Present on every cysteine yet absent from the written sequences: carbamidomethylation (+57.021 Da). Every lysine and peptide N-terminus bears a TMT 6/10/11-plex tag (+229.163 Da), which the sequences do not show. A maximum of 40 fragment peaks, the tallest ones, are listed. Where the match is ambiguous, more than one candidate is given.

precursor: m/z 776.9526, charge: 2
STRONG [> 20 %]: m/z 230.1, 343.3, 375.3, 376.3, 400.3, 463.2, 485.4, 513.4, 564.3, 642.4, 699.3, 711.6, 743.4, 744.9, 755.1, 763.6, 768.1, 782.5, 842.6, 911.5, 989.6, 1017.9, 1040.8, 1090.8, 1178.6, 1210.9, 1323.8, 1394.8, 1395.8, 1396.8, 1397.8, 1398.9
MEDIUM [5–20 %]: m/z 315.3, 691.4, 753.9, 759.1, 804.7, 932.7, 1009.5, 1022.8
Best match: LGIEEAFTSK [almost certain]
PTMs: only the fixed ones
Chemical formula: C65[13C]8H119N13[15N]2O21
Monoisotopic mass: 1551.8914 Da
Precursor mass error: -0.5 ppm
Share of listed intensity explained: 54%
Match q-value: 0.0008
Protein match: Alpha-1-antichymotrypsin (SERPINA3, P01011)
Protein positions: 331-340
Species: Homo sapiens
Measured neutral mass: 1551.891 Da
Peak labels: 1210.9 -> y9, 768.1 -> precursor-18^2, 1040.8 -> y7, 642.4 -> b4, 711.6 -> y4, 911.5 -> y6, 842.6 -> b6, 513.4 -> b3, 564.3 -> y3, 400.3 -> b2, 989.6 -> b7, 463.2 -> y2, 376.3 -> y1, 343.3 -> b1, 485.4 -> a3, 1090.8 -> b8, 782.5 -> y5, 315.3 -> a1

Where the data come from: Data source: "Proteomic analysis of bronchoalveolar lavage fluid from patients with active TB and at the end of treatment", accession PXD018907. Origin (species): Homo sapiens. BALF supernatant filtered, concentrated, albumin/IgG depleted, acetone precipitated, FASP trypsin digestion, TMT 10-plex labelling, pooled, C18 StageTip high-pH fractionation (10 fractions); nanoLC C18, Orbitrap Fusion Lumos, positive DDA SPS-MS3. Recorded for this sample: material: bronchoalveolar lavage fluid supernatant; mixed groups: active TB pretreatment and end of treatment in one TMT set; extract: albumin and IgG depleted, C18 StageTip fractionated peptides; fraction: fraction 6. The proteins were cleaved with trypsin. Instrument: Orbitrap Fusion Lumos, CID. Fragments were measured at unit resolution, so match them within 0.5 m/z.